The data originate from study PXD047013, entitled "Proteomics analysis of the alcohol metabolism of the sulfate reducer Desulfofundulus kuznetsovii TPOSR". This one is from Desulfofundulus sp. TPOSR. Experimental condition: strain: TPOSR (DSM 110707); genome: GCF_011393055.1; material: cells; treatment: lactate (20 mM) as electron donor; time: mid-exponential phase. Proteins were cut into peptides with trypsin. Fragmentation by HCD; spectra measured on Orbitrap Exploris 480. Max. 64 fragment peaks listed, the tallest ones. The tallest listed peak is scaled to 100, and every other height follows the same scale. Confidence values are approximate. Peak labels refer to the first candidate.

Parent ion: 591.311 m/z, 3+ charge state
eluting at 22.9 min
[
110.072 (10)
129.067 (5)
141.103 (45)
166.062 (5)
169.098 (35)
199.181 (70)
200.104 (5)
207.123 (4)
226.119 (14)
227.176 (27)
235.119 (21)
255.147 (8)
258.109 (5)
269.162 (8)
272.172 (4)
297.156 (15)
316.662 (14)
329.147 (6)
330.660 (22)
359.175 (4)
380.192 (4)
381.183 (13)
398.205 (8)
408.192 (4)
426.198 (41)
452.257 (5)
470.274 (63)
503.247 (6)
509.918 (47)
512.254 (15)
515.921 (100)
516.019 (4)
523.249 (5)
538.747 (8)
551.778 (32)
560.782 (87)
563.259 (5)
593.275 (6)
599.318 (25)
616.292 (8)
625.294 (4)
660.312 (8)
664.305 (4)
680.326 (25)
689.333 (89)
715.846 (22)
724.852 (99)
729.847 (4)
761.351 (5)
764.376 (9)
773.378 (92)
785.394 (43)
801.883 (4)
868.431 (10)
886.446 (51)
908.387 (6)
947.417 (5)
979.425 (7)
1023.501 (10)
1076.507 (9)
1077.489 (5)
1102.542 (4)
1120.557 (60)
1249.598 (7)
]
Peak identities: 515.921 y14(3+); 724.852 y13(2+); 773.378 y14(2+); 689.333 y12(2+); 560.782 y9(2+); 199.181 a2; 470.274 y4; 1120.557 y9; 886.446 y7; 141.103 int. PA-CO; 785.394 y6; 426.198 int. PAGAE; 169.098 int. PA; 551.778 y9-H2O(2+); 227.176 b2; 680.326 y12-H2O(2+); 599.318 y5; 715.846 y13-H2O(2+); 235.119 int. PH; 297.156 int. PAGA; 512.254 y8(2+); 226.119 int. PAG; 110.072 immonium H; 1023.501 y8; 868.431 y7-H2O; 764.376 y14-H2O(2+); 616.292 y10-H2O(2+); 255.147 y2-NH3; 1249.598 y10; 503.247 y8-H2O(2+); 329.147 int. AGAE; 258.109 int. GAE; 200.104 int. AGA; 523.249 int. PAGAEP; 129.067 int. AG; 272.172 y2; 1102.542 y9-H2O; 207.123 int. PH-CO
Call: LLPAGAEPHTWEPTPR
Reliability: very high
Runners-up: none close
PTMs: none
Molecular formula: C81H122N22O23
Matched intensity: 84%
Bonds covered: 11 of 15
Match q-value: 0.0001
Protein match: Zinc transport system substrate-binding protein (SAMN02745219_02043, A0A1M6HM04)
Measured neutral mass: 1770.911 Da
Stretches of unproven order: G5-A6, P13-T14, P15-R16